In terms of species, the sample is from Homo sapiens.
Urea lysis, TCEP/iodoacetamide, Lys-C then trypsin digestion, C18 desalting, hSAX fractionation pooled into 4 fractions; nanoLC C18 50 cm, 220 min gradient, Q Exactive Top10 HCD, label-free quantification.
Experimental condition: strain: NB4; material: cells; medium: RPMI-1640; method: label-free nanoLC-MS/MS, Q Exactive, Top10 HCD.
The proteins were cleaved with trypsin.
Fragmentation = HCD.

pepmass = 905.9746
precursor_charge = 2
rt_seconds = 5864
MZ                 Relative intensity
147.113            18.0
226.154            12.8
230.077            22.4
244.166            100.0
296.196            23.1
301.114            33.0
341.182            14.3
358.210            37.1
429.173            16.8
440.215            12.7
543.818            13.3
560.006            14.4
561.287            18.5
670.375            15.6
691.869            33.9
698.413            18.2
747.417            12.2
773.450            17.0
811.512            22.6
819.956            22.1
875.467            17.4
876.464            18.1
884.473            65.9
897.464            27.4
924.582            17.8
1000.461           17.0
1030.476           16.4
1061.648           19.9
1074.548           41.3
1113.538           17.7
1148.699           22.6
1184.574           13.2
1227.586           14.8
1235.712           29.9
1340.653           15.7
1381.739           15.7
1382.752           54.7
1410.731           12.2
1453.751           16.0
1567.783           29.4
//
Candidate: (carb)-EGAQFSSHLINLLNPK
Conf.: 99%
Chemical formula: C80H127N23O25; Theoretical neutral mass: 1809.9373 Da; Error: -1.5 ppm; Intensity explained: 64%; Organism: Homo sapiens; Observed mass: 1809.935 Da; Order not shown by the fragments: none
Peak annotations:
147.113,y1+
244.166,y2+
358.210,y3+
698.413,y6+
811.512,y7+
924.582,y8+
1061.648,y9+
1148.699,y10+
1235.712,y11+
1382.752,y12+
819.956,y15++
230.077,b2+
301.114,b3+
429.173,b4+
1000.461,b9+
1113.538,b10+
1227.586,b11+
1340.653,b12+
1453.751,b13+
1567.783,b14+
226.154,y2-H2O+
341.182,y3-NH3+
747.417,y13-NH3++
897.464,precursor-NH3++